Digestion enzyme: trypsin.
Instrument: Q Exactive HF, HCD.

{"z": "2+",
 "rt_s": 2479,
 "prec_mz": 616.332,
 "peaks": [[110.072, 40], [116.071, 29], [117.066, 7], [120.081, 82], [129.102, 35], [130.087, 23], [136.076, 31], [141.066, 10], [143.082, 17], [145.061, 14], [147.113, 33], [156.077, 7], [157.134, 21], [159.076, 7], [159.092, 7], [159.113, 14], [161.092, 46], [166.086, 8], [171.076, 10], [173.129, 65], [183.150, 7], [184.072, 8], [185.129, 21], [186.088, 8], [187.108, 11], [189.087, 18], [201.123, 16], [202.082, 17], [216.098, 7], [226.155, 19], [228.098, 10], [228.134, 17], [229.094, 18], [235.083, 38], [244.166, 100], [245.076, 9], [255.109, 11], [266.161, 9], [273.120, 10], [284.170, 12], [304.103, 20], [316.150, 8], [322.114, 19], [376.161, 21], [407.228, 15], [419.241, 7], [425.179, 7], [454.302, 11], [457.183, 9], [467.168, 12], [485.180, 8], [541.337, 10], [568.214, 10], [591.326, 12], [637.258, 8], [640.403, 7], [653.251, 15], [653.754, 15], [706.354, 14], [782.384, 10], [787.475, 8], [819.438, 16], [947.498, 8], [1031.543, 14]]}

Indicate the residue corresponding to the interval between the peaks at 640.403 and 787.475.
Gap: 147.072 | Match: phenylalanine (F) | Residue mass: 147.068

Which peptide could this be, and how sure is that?
SIDEFVSPLPK
Estimated probability: 99%

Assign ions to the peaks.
[(120.081, "F immonium"), (129.102, "y1-H2O"), (130.087, "y1-NH3"), (147.113, "y1"), (173.129, "a2"), (201.123, "b2"), (226.155, "y2-H2O"), (244.166, "y2"), (316.150, "b3"), (454.302, "y4"), (541.337, "y5"), (640.403, "y6"), (787.475, "y7"), (1031.543, "y9")]

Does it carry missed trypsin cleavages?
No.

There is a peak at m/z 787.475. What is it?
Peak m/z 787.475 -> y7: the last 7 residues (FVSPLPK), charge 1+.